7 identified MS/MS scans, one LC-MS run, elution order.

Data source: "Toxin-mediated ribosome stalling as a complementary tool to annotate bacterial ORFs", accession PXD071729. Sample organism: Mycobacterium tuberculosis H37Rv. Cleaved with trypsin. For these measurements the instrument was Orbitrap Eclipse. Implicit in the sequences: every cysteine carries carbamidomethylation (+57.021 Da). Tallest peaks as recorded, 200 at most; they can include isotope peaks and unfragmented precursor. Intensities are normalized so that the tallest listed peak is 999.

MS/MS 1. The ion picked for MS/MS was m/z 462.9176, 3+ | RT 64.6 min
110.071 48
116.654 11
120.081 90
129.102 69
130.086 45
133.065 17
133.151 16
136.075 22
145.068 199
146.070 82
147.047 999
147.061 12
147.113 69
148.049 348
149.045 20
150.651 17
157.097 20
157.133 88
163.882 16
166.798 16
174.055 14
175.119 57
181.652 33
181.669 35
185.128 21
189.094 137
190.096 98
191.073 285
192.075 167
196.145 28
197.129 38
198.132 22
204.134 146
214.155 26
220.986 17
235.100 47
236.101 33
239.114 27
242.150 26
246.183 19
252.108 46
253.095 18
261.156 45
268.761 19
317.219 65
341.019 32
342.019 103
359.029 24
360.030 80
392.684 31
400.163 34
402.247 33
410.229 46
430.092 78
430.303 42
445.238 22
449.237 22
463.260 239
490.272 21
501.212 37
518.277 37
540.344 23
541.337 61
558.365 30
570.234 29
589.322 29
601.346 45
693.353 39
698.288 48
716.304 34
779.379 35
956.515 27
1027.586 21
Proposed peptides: {"FDHTSQLQLIGK": "high, 99%"}
Elemental formula: C62H99N17O19
Species: Mycobacterium tuberculosis
Measured neutral mass: 1385.731 Da
Order not fixed by the main ion series: F1-H3, S5-Q6
Peaks accounted for: y1+ at 147.113, y2+ at 204.134, y3+ at 317.219, y4+ at 430.303, y5+ at 558.365, b3+ at 400.163, b4+ at 501.212, b6+ at 716.304, y1-H2O+ at 129.102, y1-NH3+ at 130.086, y5-NH3+ at 541.337, b5-H2O+ at 570.234, b6-H2O+ at 698.288, immonium H at 110.071, immonium F at 120.081

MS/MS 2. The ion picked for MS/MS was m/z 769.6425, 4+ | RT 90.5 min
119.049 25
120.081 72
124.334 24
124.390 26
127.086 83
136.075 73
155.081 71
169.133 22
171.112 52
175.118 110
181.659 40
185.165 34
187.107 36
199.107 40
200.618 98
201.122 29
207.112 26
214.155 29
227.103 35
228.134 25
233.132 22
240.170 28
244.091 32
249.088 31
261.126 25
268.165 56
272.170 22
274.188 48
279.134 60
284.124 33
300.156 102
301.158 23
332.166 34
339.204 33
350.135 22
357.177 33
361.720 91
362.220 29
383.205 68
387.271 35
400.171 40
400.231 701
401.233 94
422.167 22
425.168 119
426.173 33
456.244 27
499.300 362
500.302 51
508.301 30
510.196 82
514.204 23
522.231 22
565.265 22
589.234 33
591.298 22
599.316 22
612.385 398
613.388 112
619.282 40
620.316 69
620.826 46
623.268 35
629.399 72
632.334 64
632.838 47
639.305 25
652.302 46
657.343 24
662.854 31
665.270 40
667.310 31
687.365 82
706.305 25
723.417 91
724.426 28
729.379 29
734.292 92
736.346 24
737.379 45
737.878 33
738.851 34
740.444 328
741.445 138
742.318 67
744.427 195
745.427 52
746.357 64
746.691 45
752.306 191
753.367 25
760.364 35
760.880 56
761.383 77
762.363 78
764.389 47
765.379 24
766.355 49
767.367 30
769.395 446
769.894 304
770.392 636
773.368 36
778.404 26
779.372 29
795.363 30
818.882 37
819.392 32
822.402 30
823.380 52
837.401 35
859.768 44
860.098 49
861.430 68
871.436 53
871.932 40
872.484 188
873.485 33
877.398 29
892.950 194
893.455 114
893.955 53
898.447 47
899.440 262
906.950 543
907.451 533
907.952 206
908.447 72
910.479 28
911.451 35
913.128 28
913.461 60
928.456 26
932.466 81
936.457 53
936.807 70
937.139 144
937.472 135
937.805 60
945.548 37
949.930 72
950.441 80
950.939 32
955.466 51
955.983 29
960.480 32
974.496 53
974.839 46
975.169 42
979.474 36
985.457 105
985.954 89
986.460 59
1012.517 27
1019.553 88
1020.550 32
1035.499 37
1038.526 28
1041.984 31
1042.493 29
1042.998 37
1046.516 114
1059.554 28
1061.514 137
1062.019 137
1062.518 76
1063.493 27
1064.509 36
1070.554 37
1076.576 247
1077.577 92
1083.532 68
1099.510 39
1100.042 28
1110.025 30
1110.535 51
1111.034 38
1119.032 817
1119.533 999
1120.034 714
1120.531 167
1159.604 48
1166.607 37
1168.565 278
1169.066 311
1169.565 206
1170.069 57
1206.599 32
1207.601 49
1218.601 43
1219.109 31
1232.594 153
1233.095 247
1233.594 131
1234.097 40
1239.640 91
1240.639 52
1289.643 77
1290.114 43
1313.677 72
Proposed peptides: {"GPIAFDALREPDRESSAPPDDVQLVPGAR": "high, 99%"}
Elemental formula: C133H211N39O45
Species: Mycobacterium tuberculosis
Measured neutral mass: 3074.541 Da
Order not fixed by the main ion series: G1-P2, F5-L8, R9-E10, P11-S16, P19-D20, P26-A28
Peaks accounted for: y1+ at 175.118, y4+ at 400.231, y4++ at 200.618, y5+ at 499.300, y6+ at 612.385, y7+ at 740.444, y11+ at 1166.607, y12++ at 632.334, y21+++ at 764.389, y25+++ at 913.128, y26+++ at 936.807, y27+++ at 974.496, b2+ at 155.081, b3+ at 268.165, b4+ at 339.204, b10+ at 1070.554, b16++ at 871.436, b17++ at 906.950, b18++ at 955.466, b20++ at 1061.514, b21++ at 1119.032, b21+++ at 746.357, b22++ at 1168.565, b22+++ at 779.372, b23++ at 1232.594, b24+++ at 859.768, y4-NH3+ at 383.205, y7-NH3+ at 723.417, b17-NH3++ at 898.447, b21-H2O++ at 1110.025, b21-NH3++ at 1110.535, a2+ at 127.086, a3+ at 240.170, prec-NH3++++ at 765.379, internal EP-CO at 199.107, internal EP at 227.103, internal VQ at 228.134, internal DAL at 300.156, internal PPDD at 425.168, internal DVQL at 456.244, immonium F at 120.081, y4++ isotope at 201.122, internal DAL isotope at 301.158, y4+ isotope at 401.233, internal PPDD isotope at 426.173, y5+ isotope at 500.302, y6+ isotope at 613.388, y12++ isotope at 632.838, y7-NH3+ isotope at 724.426, y7+ isotope at 741.445, b21+++ isotope at 746.691, b24+++ isotope at 860.098, b16++ isotope at 871.932, b17++ isotope at 907.451, b17++ 2nd isotope at 907.952, b17++ 3rd isotope at 908.447, y25+++ isotope at 913.461, y26+++ isotope at 937.139, y26+++ 2nd isotope at 937.472, y26+++ 3rd isotope at 937.805, y27+++ isotope at 974.839, y27+++ 2nd isotope at 975.169, b20++ isotope at 1062.019, b20++ 2nd isotope at 1062.518, b21-NH3++ isotope at 1111.034, b21++ isotope at 1119.533, b21++ 2nd isotope at 1120.034, b21++ 3rd isotope at 1120.531, b22++ isotope at 1169.066, b22++ 2nd isotope at 1169.565, b22++ 3rd isotope at 1170.069, b23++ isotope at 1233.095, b23++ 2nd isotope at 1233.594, b23++ 3rd isotope at 1234.097

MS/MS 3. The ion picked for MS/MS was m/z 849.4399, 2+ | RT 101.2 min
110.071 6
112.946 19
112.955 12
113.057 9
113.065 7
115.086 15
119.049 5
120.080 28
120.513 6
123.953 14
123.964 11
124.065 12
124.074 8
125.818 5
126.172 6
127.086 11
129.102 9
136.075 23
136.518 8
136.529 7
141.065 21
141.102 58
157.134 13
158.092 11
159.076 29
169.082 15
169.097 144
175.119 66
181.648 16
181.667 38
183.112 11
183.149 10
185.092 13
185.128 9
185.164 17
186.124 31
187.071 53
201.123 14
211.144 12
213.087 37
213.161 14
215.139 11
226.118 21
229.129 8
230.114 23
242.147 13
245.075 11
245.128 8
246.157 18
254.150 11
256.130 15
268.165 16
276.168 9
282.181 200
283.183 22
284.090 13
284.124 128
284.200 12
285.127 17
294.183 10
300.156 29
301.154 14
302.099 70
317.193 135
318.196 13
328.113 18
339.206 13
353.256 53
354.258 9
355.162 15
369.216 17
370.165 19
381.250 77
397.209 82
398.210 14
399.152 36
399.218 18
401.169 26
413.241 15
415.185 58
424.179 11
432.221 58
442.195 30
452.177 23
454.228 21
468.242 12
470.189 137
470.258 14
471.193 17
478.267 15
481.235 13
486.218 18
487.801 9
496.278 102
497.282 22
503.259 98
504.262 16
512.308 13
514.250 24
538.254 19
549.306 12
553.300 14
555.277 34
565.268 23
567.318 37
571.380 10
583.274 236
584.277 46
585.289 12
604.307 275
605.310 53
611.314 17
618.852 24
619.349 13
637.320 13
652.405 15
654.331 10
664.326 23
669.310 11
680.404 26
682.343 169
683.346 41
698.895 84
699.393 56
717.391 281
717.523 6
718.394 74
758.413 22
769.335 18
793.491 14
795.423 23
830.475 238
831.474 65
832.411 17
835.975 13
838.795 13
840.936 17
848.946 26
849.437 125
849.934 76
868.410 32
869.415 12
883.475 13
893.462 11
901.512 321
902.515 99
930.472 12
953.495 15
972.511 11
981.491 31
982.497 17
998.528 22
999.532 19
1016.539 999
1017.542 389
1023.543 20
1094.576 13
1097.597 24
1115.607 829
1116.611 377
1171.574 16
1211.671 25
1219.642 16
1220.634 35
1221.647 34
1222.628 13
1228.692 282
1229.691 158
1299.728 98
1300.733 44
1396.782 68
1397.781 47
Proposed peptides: {"GEDPALVDALLTADAAR": "high, 99%"}
Elemental formula: C72H120N20O27
Species: Mycobacterium tuberculosis
Measured neutral mass: 1696.865 Da
Order not fixed by the main ion series: G1-E2
Peaks accounted for: y1+ at 175.119, y2+ at 246.157, y3+ at 317.193, y4+ at 432.221, y5+ at 503.259, y6+ at 604.307, y7+ at 717.391, y8+ at 830.475, y9+ at 901.512, y10+ at 1016.539, y11+ at 1115.607, y12+ at 1228.692, y13+ at 1299.728, y14+ at 1396.782, y14++ at 698.895, b2+ at 187.071, b3+ at 302.099, b4+ at 399.152, b5+ at 470.189, b6+ at 583.274, b7+ at 682.343, b9+ at 868.410, b10+ at 981.491, b11+ at 1094.576, y1-NH3+ at 158.092, y2-NH3+ at 229.129, y10-H2O+ at 998.528, y11-H2O+ at 1097.597, y11-H2O++ at 549.306, y12-NH3+ at 1211.671, b3-H2O+ at 284.090, b5-H2O+ at 452.177, b6-H2O+ at 565.268, b7-H2O+ at 664.326, a2+ at 159.076, a5+ at 442.195, a6+ at 555.277, a10+ at 953.495, prec++ at 849.437, internal PA-CO at 141.102, internal AL-CO at 157.134, internal PA at 169.097, internal DP-CO at 185.092, internal AL at 185.128, internal LV-CO at 185.164, internal DP at 213.087, internal LV at 213.161, internal LT at 215.139, internal PAL at 282.181, internal DPA at 284.124, internal ALV at 284.200, internal DAL at 300.156, internal PALV at 381.250, internal DPAL at 397.209, internal DALL at 413.241, internal PALVD at 496.278, internal PALVDA at 567.318, internal PAL isotope at 283.183, internal DPA isotope at 285.127, y3+ isotope at 318.196, internal DPAL isotope at 398.210, b5+ isotope at 471.193, internal PALVD isotope at 497.282, y5+ isotope at 504.262, b6+ isotope at 584.277, y6+ isotope at 605.310, b7+ isotope at 683.346, y14++ isotope at 699.393, y7+ isotope at 718.394, y8+ isotope at 831.474, prec++ isotope at 849.934, b9+ isotope at 869.415, y9+ isotope at 902.515, b10+ isotope at 982.497, y10-H2O+ isotope at 999.532, y10+ isotope at 1017.542, y11+ isotope at 1116.611, y12+ isotope at 1229.691, y13+ isotope at 1300.733, y14+ isotope at 1397.781

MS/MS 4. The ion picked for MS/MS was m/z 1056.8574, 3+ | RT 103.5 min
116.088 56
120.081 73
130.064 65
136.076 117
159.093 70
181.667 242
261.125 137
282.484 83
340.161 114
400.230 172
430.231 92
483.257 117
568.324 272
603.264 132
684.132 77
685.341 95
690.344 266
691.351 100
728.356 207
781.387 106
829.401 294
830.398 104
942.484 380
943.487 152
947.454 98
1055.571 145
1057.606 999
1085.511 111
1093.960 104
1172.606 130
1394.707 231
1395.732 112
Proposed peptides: {"SKDPYVPLGTNPWFGDPNQILTCPAPGAR": "fairly high, 90%"}
Elemental formula: C143H214N38O42S
Species: Mycobacterium tuberculosis
Measured neutral mass: 3167.550 Da
Order not fixed by the main ion series: S1-V6, P7-N11, P12-D16, P17-I20, P24-A25, P26-R29
Peaks accounted for: y4+ at 400.230, y6+ at 568.324, y7+ at 728.356, y8+ at 829.401, y9+ at 942.484, y13+ at 1394.707, b6+ at 690.344, b11+ at 1172.606, internal PY at 261.125, internal PNQ at 340.161, internal PLGTN at 483.257, immonium F at 120.081, immonium Y at 136.076, immonium W at 159.093, b6+ isotope at 691.351, y8+ isotope at 830.398, y9+ isotope at 943.487

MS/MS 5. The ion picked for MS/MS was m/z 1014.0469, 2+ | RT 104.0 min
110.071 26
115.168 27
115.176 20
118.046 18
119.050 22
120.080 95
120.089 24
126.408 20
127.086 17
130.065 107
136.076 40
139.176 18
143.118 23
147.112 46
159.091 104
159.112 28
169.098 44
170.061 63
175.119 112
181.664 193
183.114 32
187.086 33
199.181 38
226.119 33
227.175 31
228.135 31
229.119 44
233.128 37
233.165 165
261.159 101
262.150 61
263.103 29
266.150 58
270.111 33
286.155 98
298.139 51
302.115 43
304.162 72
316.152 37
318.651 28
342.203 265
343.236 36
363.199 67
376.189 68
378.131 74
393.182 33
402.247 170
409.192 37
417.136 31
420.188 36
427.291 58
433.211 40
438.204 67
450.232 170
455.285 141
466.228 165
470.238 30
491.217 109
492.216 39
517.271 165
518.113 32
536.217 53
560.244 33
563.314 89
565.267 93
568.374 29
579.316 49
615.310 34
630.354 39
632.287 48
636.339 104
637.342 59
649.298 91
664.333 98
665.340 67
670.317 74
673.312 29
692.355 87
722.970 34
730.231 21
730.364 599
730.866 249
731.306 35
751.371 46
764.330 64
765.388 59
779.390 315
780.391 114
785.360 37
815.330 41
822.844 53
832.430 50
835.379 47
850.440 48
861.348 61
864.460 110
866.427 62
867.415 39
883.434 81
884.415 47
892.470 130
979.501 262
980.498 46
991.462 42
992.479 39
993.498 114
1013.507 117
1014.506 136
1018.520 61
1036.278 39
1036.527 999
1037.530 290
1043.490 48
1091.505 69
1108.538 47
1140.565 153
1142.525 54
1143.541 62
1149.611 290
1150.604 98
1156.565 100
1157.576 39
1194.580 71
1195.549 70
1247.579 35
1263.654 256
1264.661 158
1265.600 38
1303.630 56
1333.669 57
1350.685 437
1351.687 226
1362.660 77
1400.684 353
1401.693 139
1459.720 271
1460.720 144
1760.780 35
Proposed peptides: {"LLDLLPPAPVDVNPPGDER": "high, 99%"}
Elemental formula: C91H147N23O29
Species: Mycobacterium tuberculosis
Measured neutral mass: 2026.079 Da
Order not fixed by the main ion series: P9-D11, V12-N13, P14-D17
Peaks accounted for: y1+ at 175.119, y2+ at 304.162, y6+ at 670.317, y8+ at 883.434, y11+ at 1194.580, y12+ at 1265.600, y13+ at 1362.660, y14+ at 1459.720, y14++ at 730.364, b2+ at 227.175, b3+ at 342.203, b4+ at 455.285, b5+ at 568.374, y2-H2O+ at 286.155, y9-NH3++ at 491.217, y12-H2O+ at 1247.579, y13-NH3++ at 673.312, a2+ at 199.181, a4+ at 427.291, internal PPA at 266.150, internal PGD at 270.111, internal PAPVDV at 579.316, y14++ isotope at 730.866, y14+ isotope at 1460.720
Likely interfering peptide: LFDDWSNLGSISELSTSR, charge 2, m/z 1013.99; its peaks: b2+ at 261.159, y2+ at 262.150, y3+ at 363.199, b3+ at 376.189, y4+ at 450.232, y5+ at 563.314, y6+ at 692.355, b6+ at 764.330, y7+ at 779.390, y8+ at 892.470, y9+ at 979.501, y10+ at 1036.527, y11+ at 1149.611, y12+ at 1263.654, y13+ at 1350.685

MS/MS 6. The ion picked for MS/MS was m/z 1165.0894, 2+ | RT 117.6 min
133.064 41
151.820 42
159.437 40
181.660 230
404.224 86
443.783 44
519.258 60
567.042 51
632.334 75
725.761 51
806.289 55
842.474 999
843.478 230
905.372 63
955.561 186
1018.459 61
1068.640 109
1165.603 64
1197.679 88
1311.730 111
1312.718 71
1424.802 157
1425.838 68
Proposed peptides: {"ASGEDAGAM(+15.99)VLNELIPLLDTQR": "fairly high, 90%"}
Elemental formula: C98H165N27O36S
Species: Mycobacterium tuberculosis
Measured neutral mass: 2328.164 Da
Order not fixed by the main ion series: A1-M9, P16-L17, T20-R22
Peaks accounted for: y3+ at 404.224, y4+ at 519.258, y5+ at 632.334, y7+ at 842.474, y8+ at 955.561, y9+ at 1068.640, y10+ at 1197.679, y11+ at 1311.730, y12+ at 1424.802, b9+ at 806.289, b10+ at 905.372, b11+ at 1018.459, y7+ isotope at 843.478

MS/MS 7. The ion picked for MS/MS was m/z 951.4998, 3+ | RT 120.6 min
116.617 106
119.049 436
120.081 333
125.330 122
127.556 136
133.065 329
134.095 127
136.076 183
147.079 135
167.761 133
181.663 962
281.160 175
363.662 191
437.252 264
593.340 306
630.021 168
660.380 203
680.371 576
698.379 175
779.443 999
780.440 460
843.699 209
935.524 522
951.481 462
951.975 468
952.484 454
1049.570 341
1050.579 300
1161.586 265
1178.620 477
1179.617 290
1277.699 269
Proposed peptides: {"AGVPVELNTAFTDLFVENGVVSGVYVR": "fairly high, 90%"}
Elemental formula: C130H202N32O40
Species: Mycobacterium tuberculosis
Measured neutral mass: 2851.478 Da
Order not fixed by the main ion series: A1-F15, G19-V20, G23-V24, Y25-R27
Peaks accounted for: y3+ at 437.252, y5+ at 593.340, y6+ at 680.371, y7+ at 779.443, y9+ at 935.524, y10+ at 1049.570, y11+ at 1178.620, y12+ at 1277.699, y11-NH3+ at 1161.586, immonium F at 120.081, immonium Y at 136.076, y10+ isotope at 1050.579, y11+ isotope at 1179.617